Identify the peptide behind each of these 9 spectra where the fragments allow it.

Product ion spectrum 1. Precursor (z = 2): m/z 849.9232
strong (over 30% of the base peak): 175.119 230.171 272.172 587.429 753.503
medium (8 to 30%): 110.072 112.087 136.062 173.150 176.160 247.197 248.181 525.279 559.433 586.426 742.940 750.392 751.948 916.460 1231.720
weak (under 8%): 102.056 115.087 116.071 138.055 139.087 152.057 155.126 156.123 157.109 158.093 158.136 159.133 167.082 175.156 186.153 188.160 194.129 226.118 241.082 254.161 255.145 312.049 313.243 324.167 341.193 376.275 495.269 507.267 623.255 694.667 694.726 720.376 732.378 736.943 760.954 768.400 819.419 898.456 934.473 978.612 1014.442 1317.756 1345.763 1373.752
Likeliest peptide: (tmt)-K(tmt)PS(ph)PQPSS(ph)PR
Posterior probability: 98%
Close rivals: none found
Modifications: a TMT 6/10/11-plex tag on the N-terminus, a TMT 6/10/11-plex tag on K1, phosphorylation on S3 and phosphorylation on S8
Bonds covered: 4 of 9
Species: Homo sapiens
Labelled peaks: {"y1": 175.119, "y2": 272.172, "y5": 623.255, "b1": 587.429, "y1-18": 157.109, "y1-17": 158.093, "y2-18": 254.161, "y2-17": 255.145, "y3-98": 341.193, "y5-98": 525.279, "y7-98": 750.392, "y9-98": 1014.442, "b3-98": 753.503, "b5-98": 978.612, "a1": 559.433, "internal PQ": 226.118, "imm(R-17)": 112.087, "intact tag": 230.171}

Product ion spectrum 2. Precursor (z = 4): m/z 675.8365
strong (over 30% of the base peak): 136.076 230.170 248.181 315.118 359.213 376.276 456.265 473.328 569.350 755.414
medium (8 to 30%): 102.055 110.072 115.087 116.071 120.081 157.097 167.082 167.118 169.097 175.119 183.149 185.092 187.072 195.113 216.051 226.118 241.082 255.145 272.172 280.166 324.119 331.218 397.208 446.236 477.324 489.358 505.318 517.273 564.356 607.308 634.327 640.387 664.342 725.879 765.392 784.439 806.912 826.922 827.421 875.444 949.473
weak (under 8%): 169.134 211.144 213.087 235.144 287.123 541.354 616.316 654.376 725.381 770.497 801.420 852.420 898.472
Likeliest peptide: (tmt)-EPLADPPPMRHS(ph)LPSTFASSPR at M+1
Posterior probability: 99%
Close rivals: none found
Modifications: a TMT 6/10/11-plex tag on the N-terminus and phosphorylation on S12
Bonds covered: 13 of 21
Species: Homo sapiens
Labelled peaks: {"y1": 175.119, "y2": 272.172, "y4": 446.236, "y5": 517.273, "y6": 664.342, "y7": 765.392, "y8": 852.420, "y9": 949.473, "b1": 359.213, "b2": 456.265, "b3": 569.350, "b4": 640.387, "b5": 755.414, "y2-17": 255.145, "a1": 331.218, "a3": 541.354, "internal PLAD": 397.208, "imm(E)": 102.055, "imm(H)": 110.072, "imm(F)": 120.081, "intact tag": 230.170}

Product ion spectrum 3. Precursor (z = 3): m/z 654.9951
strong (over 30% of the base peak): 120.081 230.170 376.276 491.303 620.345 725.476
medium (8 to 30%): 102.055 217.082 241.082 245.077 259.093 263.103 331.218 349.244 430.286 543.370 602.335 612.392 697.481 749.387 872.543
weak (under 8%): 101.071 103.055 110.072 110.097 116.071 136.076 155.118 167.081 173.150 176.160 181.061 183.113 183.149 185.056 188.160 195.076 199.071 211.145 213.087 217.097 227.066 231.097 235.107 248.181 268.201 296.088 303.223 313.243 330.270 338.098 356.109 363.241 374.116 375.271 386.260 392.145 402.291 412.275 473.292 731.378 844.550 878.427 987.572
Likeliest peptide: (tmt)-TVLS(ph)LFDEEEDK(tmt)
Posterior probability: 99%
Close rivals: none found
Modifications: a TMT 6/10/11-plex tag on the N-terminus, phosphorylation on S4 and a TMT 6/10/11-plex tag on K12
Bonds covered: 8 of 11
Labelled peaks: {"y1": 376.276, "y2": 491.303, "y3": 620.345, "y4": 749.387, "y5": 878.427, "b1": 331.218, "b2": 430.286, "b3": 543.370, "y2-18": 473.292, "y3-18": 602.335, "y4-18": 731.378, "b2-18": 412.275, "b4-98": 612.392, "b5-98": 725.476, "b6-98": 872.543, "b7-98": 987.572, "a1": 303.223, "a2": 402.291, "internal DE-28": 217.082, "internal DE-18": 227.066, "internal EE-28": 231.097, "internal FD-28": 235.107, "internal EE-18": 241.082, "internal DE": 245.077, "internal EE": 259.093, "internal FD": 263.103, "internal DEE-18": 356.109, "internal DEE": 374.116, "internal FDE": 392.145, "imm(E)": 102.055, "imm(F)": 120.081, "intact tag": 230.170}

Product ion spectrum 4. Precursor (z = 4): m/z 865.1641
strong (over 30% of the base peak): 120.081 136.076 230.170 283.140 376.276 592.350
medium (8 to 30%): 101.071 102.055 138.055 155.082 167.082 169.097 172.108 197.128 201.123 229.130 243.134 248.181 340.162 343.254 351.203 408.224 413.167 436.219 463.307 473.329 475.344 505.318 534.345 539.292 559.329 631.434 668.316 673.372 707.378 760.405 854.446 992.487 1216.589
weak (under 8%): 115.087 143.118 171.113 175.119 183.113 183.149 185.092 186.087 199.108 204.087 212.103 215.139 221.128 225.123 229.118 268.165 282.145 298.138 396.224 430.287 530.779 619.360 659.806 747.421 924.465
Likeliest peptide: not identified

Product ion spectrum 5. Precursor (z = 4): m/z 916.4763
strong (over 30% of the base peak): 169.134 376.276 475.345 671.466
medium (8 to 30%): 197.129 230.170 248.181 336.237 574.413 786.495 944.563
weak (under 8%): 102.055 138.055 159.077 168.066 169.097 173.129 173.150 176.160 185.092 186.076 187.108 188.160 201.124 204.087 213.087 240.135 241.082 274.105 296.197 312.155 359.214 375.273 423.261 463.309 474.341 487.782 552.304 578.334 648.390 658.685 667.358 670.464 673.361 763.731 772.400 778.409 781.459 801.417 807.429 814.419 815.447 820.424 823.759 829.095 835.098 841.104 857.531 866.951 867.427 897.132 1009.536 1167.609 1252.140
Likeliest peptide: none found

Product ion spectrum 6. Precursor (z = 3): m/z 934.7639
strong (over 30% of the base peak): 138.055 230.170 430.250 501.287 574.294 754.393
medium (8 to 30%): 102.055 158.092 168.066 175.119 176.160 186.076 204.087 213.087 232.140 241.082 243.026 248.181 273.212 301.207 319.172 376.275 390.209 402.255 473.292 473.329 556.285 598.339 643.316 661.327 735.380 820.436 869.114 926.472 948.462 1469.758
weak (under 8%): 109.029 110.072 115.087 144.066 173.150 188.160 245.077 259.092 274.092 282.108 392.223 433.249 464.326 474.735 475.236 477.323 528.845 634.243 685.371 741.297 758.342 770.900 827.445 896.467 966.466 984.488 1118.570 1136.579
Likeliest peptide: none found

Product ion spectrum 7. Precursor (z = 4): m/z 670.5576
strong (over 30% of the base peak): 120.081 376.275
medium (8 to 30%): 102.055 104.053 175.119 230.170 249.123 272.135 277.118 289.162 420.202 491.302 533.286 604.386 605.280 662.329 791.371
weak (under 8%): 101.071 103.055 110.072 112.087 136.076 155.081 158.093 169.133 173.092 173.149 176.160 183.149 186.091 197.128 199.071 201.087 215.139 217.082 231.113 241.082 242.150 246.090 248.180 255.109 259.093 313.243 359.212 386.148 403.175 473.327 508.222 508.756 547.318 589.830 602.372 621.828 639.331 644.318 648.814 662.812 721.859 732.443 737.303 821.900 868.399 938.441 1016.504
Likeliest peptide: none found

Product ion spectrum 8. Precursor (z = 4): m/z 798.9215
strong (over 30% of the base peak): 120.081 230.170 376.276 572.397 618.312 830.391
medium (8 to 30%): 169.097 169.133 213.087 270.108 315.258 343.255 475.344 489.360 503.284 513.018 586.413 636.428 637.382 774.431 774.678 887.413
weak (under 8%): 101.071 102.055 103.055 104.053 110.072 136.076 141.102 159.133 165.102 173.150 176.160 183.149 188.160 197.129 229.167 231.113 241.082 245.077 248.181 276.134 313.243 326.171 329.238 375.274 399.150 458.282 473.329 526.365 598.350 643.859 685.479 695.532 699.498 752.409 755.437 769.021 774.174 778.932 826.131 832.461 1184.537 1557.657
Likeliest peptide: (tmt)-LC(cam)DPDGLS(ph)DEEDQK(tmt)PVRLPLK(tmt) at M+1
Posterior probability: 99%
Close rivals: none found
Modifications: a TMT 6/10/11-plex tag on the N-terminus, carbamidomethylation on C2, phosphorylation on S8, a TMT 6/10/11-plex tag on K14 and a TMT 6/10/11-plex tag on K21
Bonds covered: 12 of 20
Species: Homo sapiens
Labelled peaks: {"y1": 376.276, "y2": 489.360, "y3": 586.413, "y4": 699.498, "y7^2": 526.365, "y9^2": 769.021, "y9^3": 513.018, "y12^3": 637.382, "b1": 343.255, "b2": 503.284, "b3": 618.312, "b5": 830.391, "b6": 887.413, "b9-98": 1184.537, "b12-98": 1557.657, "a1": 315.258, "parent-98^4": 774.174, "internal PV-28": 169.133, "internal PV": 197.129, "internal DP": 213.087, "internal DE": 245.077, "internal PDG": 270.108, "imm(Q)": 101.071, "imm(E)": 102.055, "intact tag": 230.170, "parent-98^4 iso1": 774.431, "parent-98^4 iso2": 774.678}

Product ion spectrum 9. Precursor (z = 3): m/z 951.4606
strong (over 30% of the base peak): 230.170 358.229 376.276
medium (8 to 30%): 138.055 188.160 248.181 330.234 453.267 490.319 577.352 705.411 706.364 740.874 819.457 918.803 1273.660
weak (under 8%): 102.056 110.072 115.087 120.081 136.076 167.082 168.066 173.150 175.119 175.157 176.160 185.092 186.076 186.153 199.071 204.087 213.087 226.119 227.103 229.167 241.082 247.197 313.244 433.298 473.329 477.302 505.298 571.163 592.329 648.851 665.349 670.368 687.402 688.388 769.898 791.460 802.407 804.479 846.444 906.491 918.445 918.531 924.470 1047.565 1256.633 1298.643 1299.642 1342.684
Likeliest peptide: (tmt)-QFSNISFSRDS(ph)PEENVQSNK(tmt) at M+1
Posterior probability: 98%
Close rivals: none found
Modifications: a TMT 6/10/11-plex tag on the N-terminus, phosphorylation on S11 and a TMT 6/10/11-plex tag on K20
Bonds covered: 14 of 19
Species: Homo sapiens
Labelled peaks: {"y1": 376.276, "y2": 490.319, "y3": 577.352, "y4": 705.411, "y5": 804.479, "y6": 918.531, "y7": 1047.565, "y9": 1273.660, "b1": 358.229, "b2": 505.298, "b3": 592.329, "b5": 819.457, "b6": 906.491, "b9^2": 648.851, "y4-18": 687.402, "y9-17": 1256.633, "y10-98": 1342.684, "b11-98^2": 740.874, "a1": 330.234, "a2": 477.302, "a5": 791.460, "internal PE": 227.103, "imm(E)": 102.056, "imm(F)": 120.081, "intact tag": 230.170}

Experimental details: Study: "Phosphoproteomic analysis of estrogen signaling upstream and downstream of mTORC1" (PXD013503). The sample was sourced from Homo sapiens. Measured on Q Exactive.